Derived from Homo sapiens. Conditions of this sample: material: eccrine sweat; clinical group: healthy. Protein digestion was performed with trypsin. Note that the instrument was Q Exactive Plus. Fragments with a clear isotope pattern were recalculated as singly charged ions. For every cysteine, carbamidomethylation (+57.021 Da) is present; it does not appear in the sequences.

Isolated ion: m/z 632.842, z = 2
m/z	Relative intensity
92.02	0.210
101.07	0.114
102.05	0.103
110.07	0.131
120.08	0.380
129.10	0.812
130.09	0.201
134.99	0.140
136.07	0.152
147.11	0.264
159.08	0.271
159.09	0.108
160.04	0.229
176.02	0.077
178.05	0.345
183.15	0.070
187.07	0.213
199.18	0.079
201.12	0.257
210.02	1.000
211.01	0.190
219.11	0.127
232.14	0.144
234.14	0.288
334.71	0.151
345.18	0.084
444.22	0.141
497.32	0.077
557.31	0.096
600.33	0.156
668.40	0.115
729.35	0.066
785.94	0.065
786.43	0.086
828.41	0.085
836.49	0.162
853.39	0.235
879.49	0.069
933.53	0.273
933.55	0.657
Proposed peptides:
1) LGLKDIFDESK (75%)
Observed mass: 1263.669 Da
Identified fragments: 147.11: y1 | 234.14: y2 | 853.39: y7 | 129.10: y1-18 | 130.09: y1-17 | 345.18: y3-18 | 102.05: E immonium | 120.08: F immonium